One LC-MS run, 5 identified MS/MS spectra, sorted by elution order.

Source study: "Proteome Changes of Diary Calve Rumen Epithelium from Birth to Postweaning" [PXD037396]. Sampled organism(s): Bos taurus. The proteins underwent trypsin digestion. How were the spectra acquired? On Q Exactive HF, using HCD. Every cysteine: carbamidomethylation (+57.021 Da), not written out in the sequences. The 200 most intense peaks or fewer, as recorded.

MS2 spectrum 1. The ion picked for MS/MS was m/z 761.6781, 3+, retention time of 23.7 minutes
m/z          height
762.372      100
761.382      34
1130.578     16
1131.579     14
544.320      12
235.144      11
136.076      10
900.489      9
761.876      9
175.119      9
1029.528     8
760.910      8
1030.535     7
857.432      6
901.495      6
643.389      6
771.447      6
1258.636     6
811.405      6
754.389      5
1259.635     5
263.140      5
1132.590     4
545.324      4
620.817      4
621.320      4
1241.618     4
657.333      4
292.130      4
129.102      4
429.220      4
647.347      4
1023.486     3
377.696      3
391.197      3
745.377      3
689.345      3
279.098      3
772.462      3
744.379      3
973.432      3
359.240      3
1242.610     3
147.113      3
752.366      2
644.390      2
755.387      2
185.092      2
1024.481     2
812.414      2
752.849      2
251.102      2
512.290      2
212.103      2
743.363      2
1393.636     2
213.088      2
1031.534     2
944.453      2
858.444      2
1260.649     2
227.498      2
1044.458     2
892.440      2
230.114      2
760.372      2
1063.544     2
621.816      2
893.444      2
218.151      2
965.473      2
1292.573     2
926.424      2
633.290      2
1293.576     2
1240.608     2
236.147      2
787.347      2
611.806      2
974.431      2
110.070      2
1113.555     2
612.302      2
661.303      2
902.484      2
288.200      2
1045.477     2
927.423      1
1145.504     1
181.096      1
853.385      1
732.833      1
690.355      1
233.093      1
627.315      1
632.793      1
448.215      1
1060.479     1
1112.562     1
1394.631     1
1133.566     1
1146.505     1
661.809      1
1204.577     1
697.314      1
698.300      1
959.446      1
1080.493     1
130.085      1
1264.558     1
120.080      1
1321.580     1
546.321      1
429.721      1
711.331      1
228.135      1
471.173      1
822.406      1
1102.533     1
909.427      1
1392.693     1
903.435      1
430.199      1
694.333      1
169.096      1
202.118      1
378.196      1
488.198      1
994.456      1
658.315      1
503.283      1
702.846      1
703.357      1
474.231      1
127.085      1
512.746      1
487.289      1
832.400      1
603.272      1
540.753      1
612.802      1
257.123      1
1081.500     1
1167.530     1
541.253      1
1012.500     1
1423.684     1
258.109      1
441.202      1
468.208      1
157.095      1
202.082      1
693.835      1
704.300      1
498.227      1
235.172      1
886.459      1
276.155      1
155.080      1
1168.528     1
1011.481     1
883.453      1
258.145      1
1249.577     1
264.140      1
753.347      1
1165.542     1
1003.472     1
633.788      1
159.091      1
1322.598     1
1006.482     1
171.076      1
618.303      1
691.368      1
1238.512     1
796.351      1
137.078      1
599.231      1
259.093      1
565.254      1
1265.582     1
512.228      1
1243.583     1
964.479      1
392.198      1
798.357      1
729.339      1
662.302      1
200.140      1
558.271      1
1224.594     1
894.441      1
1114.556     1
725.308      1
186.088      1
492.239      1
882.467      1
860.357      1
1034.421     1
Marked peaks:
147.113 y1
276.155 y2
503.283 y4
618.303 y5
689.345 y6
857.432 y8
429.220 y8^2+
1102.533 y11
1423.684 y14
959.446 y19^2+
1060.479 y21^2+
279.098 b2
860.357 b8
1034.421 b10
1238.512 b12
129.102 y1-H2O
130.085 y1-NH3
258.145 y2-H2O
743.363 y7-NH3
994.456 y20-NH3^2+
251.102 a2
110.070 imm H
120.080 imm F
136.076 imm Y
137.078 imm Y M+1
429.721 y8^2+ M+1
690.355 y6 M+1
Top hit: YDSNVSGHSSFGTSPAADNLEK, probability 90%
Probably mixed in: VYQTEEQVGQAIR, charge 2, m/z 760.89; its peaks: y1 175.119, b2 263.140, y2 288.200, y3 359.240, b3 391.197, y5 544.320, y6 643.389, y7 771.447, y8 900.489, y9 1029.528, y10 1130.578, y11 1258.636

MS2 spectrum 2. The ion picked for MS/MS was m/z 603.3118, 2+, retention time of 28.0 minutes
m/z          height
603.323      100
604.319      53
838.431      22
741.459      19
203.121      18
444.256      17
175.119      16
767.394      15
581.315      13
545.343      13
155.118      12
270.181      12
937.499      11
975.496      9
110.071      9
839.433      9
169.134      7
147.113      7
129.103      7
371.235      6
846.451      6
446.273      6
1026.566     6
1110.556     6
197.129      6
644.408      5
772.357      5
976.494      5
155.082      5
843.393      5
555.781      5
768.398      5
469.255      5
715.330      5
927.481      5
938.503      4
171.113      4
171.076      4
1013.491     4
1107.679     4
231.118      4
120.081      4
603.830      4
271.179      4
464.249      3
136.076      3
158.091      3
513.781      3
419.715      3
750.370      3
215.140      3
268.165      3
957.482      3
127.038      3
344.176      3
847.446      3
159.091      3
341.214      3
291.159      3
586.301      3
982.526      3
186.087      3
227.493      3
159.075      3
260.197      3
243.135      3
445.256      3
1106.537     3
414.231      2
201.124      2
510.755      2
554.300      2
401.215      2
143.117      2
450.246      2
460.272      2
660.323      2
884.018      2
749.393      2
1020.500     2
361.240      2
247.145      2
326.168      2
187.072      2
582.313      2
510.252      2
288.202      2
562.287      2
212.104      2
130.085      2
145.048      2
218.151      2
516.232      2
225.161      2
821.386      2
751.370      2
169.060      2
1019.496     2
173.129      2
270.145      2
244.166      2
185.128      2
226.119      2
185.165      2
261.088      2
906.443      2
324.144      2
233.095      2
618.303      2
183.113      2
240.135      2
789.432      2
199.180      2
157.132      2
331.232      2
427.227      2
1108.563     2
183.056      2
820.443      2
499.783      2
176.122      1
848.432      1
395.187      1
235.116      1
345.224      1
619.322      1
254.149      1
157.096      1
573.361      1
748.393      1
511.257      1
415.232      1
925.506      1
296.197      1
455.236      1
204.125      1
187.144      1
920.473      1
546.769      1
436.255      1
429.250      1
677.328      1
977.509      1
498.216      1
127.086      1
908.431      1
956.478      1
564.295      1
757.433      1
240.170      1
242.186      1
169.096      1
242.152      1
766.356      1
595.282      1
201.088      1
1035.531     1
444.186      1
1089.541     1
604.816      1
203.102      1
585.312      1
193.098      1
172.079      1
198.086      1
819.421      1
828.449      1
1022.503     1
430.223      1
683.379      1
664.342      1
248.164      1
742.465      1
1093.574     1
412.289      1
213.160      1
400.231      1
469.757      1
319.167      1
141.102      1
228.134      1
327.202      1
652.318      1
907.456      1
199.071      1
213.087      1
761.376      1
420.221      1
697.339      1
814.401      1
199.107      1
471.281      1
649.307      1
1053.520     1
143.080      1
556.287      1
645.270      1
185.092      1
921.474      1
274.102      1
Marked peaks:
147.113 y1
218.151 y2
331.232 y3
460.272 y4
573.361 y5
789.432 y7
846.451 y8
975.496 y9
1106.537 y10
231.118 b2
129.103 y1-H2O
130.085 y1-NH3
201.124 y2-NH3
828.449 y8-H2O
957.482 y9-H2O
203.121 a2
204.125 a2 M+1
976.494 y9 M+1
Top hit: VMEGSELELAK, probability 90%

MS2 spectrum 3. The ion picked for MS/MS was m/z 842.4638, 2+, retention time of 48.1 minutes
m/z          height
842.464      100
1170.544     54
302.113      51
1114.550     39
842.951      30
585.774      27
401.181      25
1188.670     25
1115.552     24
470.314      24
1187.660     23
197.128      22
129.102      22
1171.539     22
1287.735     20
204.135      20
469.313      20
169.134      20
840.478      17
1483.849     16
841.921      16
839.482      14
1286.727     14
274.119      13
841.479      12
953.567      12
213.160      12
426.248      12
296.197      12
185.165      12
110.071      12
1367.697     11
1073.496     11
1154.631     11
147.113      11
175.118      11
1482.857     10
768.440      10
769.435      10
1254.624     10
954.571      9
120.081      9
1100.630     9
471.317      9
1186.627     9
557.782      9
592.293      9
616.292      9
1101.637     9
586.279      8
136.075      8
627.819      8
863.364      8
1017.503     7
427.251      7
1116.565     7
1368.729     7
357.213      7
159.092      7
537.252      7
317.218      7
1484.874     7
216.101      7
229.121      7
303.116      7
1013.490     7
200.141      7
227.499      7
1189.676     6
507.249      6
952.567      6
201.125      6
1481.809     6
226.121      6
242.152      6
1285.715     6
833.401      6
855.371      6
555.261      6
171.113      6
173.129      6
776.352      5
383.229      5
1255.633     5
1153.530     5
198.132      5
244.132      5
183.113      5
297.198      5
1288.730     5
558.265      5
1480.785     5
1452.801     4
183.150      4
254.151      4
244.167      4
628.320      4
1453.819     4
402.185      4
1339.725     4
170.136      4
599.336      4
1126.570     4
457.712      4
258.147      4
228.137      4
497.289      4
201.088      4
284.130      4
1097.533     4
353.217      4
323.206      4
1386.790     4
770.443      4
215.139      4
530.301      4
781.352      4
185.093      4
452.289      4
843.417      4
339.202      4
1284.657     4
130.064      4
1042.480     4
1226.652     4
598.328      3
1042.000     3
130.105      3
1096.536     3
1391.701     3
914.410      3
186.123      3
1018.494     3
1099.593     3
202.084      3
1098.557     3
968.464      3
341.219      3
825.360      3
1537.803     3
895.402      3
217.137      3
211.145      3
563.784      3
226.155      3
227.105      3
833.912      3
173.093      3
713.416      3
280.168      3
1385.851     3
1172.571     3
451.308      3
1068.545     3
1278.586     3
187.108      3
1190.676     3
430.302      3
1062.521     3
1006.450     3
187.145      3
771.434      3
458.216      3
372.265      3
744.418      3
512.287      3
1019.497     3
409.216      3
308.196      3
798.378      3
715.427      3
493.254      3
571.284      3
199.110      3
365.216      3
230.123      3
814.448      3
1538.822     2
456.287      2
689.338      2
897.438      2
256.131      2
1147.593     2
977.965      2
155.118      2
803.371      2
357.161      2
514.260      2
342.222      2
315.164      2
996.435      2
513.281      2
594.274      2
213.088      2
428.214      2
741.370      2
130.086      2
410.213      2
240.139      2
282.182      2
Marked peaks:
147.113 y1
204.135 y2
317.218 y3
430.302 y4
216.101 b2
558.265 b5
914.410 b8
457.712 b8^2+
1013.490 b9
507.249 b9^2+
1126.570 b10
563.784 b10^2+
592.293 b11^2+
1254.624 b12
627.819 b12^2+
1367.697 b13
1480.785 b14
1537.803 b15
129.102 y1-H2O
130.086 y1-NH3
186.123 y2-H2O
187.108 y2-NH3
1339.725 a13
1452.801 a14
842.464 p^2+
130.105 y1-H2O M+1
458.216 b8^2+ M+1
628.320 b12^2+ M+1
1255.633 b12 M+1
Top hit: SQEGRPMQVIGALIGK, probability 90%

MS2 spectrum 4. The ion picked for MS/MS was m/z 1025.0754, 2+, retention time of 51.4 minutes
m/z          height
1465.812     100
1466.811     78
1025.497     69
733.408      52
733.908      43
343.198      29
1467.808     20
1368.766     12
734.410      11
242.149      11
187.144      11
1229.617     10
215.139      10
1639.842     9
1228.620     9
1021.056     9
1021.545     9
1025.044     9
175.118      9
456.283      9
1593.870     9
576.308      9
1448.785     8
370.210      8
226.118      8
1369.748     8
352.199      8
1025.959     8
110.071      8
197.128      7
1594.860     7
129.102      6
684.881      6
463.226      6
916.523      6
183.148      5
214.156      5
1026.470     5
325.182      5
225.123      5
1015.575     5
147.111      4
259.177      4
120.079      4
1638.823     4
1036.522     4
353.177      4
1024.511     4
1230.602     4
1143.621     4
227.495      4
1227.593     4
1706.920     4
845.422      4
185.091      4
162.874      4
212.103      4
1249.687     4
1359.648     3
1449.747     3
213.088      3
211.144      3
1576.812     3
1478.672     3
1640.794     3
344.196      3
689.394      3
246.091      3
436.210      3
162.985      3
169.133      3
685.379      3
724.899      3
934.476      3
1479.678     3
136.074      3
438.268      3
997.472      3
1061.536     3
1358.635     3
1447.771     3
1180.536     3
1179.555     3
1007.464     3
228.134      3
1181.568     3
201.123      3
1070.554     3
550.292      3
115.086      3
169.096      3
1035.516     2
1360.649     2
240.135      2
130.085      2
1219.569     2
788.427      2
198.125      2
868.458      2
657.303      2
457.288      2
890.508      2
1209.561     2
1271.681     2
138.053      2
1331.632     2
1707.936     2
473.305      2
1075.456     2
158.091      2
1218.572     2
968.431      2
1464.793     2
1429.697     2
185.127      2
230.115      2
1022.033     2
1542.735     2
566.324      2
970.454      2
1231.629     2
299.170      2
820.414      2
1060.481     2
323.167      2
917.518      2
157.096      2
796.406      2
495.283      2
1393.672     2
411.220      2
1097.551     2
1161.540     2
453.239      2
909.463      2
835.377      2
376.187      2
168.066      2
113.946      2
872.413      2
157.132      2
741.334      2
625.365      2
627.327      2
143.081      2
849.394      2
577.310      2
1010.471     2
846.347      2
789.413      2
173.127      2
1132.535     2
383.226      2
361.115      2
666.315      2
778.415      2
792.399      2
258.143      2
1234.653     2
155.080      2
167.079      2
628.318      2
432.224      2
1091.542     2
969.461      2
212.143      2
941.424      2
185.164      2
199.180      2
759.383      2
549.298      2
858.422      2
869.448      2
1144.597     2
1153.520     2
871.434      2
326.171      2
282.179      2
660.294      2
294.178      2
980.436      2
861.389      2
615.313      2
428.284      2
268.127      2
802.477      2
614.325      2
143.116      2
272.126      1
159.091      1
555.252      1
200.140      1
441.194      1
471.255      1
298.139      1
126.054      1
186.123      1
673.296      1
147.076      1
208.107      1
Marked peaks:
175.118 y1
463.226 y4
576.308 y5
689.394 y6
802.477 y7
916.523 y8
1015.575 y9
1368.766 y12
684.881 y12^2+
1465.812 y13
733.408 y13^2+
1593.870 y14
215.139 b2
343.198 b3
456.283 b4
158.091 y1-NH3
1448.785 y13-NH3
724.899 y13-NH3^2+
788.427 y14-H2O^2+
197.128 b2-H2O
325.182 b3-H2O
326.171 b3-NH3
438.268 b4-H2O
566.324 b5-H2O
187.144 a2
428.284 a4
173.127 LS-CO internal
198.125 QP-CO internal
200.140 QV-CO internal
201.123 LS internal
214.156 IQ-CO internal
226.118 QP internal
228.134 QV internal
242.149 IQ internal
370.210 QLQ internal
457.288 b4 M+1
577.310 y5 M+1
685.379 y12^2+ M+1
733.908 y13^2+ M+1
734.410 y13^2+ M+2
917.518 y8 M+1
1466.811 y13 M+1
1467.808 y13 M+2
1594.860 y14 M+1
Top hit: TIQLQPPQQVNLILSSNR, probability 99%

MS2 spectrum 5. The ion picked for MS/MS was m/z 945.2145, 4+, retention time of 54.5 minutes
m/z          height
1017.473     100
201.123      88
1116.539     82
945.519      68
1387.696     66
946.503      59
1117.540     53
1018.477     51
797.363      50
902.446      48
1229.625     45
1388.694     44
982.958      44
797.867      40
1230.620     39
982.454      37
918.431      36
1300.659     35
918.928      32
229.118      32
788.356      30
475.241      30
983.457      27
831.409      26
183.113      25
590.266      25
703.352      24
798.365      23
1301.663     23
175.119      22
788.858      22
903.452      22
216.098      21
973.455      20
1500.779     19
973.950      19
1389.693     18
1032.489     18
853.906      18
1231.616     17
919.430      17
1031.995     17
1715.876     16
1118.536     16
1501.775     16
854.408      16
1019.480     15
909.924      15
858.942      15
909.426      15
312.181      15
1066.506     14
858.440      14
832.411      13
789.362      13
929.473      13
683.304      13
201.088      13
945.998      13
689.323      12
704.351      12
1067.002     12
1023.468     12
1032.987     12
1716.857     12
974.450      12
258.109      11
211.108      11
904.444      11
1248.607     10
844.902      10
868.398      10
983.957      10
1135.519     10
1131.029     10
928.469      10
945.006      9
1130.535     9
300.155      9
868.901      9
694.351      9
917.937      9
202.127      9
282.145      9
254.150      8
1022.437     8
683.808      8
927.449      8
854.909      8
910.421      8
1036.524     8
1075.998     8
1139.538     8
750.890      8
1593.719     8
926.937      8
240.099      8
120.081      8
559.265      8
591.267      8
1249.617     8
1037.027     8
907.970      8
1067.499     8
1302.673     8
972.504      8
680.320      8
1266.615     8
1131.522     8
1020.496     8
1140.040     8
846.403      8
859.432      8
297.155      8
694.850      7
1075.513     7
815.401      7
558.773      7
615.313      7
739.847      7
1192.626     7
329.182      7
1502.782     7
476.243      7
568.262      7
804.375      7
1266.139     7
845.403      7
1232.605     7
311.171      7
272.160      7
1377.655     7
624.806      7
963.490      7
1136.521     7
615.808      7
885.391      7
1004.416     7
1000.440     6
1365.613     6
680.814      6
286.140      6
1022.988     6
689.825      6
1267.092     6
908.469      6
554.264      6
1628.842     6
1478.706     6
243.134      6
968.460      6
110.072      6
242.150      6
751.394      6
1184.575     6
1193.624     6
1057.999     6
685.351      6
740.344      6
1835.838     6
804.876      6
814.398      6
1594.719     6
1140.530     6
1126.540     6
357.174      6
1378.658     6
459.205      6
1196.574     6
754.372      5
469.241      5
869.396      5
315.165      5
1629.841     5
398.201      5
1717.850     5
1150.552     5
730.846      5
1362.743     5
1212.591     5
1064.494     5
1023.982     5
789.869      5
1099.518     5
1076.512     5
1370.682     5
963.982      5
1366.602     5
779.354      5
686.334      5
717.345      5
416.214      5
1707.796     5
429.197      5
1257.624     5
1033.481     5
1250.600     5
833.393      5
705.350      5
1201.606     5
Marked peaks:
175.119 y1
312.181 y2
475.241 y3
590.266 y4
703.352 y5
831.409 y6
416.214 y6^2+
902.446 y7
1017.473 y8
1116.539 y9
558.773 y9^2+
1229.625 y10
615.313 y10^2+
1300.659 y11
1387.696 y12
694.351 y12^2+
1500.779 y13
750.890 y13^2+
1628.842 y14
1715.876 y15
858.440 y15^2+
907.970 y16^2+
1036.524 y18^2+
229.118 b2
300.155 b3
429.197 b4
1022.437 b9
1135.519 b10
568.262 b10^2+
1248.607 b11
624.806 b11^2+
1377.655 b12
689.323 b12^2+
1478.706 b13
739.847 b13^2+
1593.719 b14
797.363 b14^2+
853.906 b15^2+
1835.838 b16
918.431 b16^2+
982.454 b17^2+
1031.995 b18^2+
1075.513 b19^2+
717.345 b19^3+
1139.538 b20^2+
685.351 y5-H2O
686.334 y5-NH3
1000.440 y8-NH3
1099.518 y9-NH3
1212.591 y10-NH3
1370.682 y12-NH3
963.490 y17-NH3^2+
211.108 b2-H2O
282.145 b3-H2O
1004.416 b9-H2O
559.265 b10-H2O^2+
615.808 b11-H2O^2+
680.320 b12-H2O^2+
730.846 b13-H2O^2+
788.356 b14-H2O^2+
844.902 b15-H2O^2+
909.426 b16-H2O^2+
973.455 b17-H2O^2+
1022.988 b18-H2O^2+
1023.468 b18-NH3^2+
1066.506 b19-H2O^2+
1130.535 b20-H2O^2+
1266.615 b23-NH3^2+
201.123 a2
272.160 a3
201.088 AE internal
216.098 SQ internal
240.099 EQ-H2O internal
242.150 QL internal
243.134 LE internal
258.109 EQ internal
286.140 VDA internal
297.155 QVS-H2O internal
311.171 SQL-H2O internal
315.165 QVS internal
329.182 SQL internal
357.174 EQV internal
459.205 LETD internal
110.072 imm H
202.127 a2 M+1
476.243 y3 M+1
591.267 y4 M+1
689.825 b12^2+ M+1
694.850 y12^2+ M+1
704.351 y5 M+1
705.350 y5 M+2
740.344 b13^2+ M+1
751.394 y13^2+ M+1
788.858 b14-H2O^2+ M+1
789.362 b14-H2O^2+ M+2
789.869 b14-H2O^2+ M+3
797.867 b14^2+ M+1
798.365 b14^2+ M+2
832.411 y6 M+1
845.403 b15-H2O^2+ M+1
854.408 b15^2+ M+1
854.909 b15^2+ M+2
858.942 y15^2+ M+1
903.452 y7 M+1
908.469 y16^2+ M+1
909.924 b16-H2O^2+ M+1
910.421 b16-H2O^2+ M+2
918.928 b16^2+ M+1
919.430 b16^2+ M+2
973.950 b17-H2O^2+ M+1
974.450 b17-H2O^2+ M+2
982.958 b17^2+ M+1
983.457 b17^2+ M+2
983.957 b17^2+ M+3
1018.477 y8 M+1
1019.480 y8 M+2
1032.489 b18^2+ M+1
1032.987 b18^2+ M+2
1033.481 b18^2+ M+3
1037.027 y18^2+ M+1
1067.002 b19-H2O^2+ M+1
1067.499 b19-H2O^2+ M+2
1117.540 y9 M+1
1118.536 y9 M+2
1131.029 b20-H2O^2+ M+1
1131.522 b20-H2O^2+ M+2
1136.521 b10 M+1
1140.040 b20^2+ M+1
1230.620 y10 M+1
1231.616 y10 M+2
1249.617 b11 M+1
1301.663 y11 M+1
1302.673 y11 M+2
1378.658 b12 M+1
1388.694 y12 M+1
1389.693 y12 M+2
1501.775 y13 M+1
1502.782 y13 M+2
1594.719 b14 M+1
1629.841 y14 M+1
Top hit: EVAETSMHHLLETDIEQVSQLSALVDAQLDYHR, probability 99%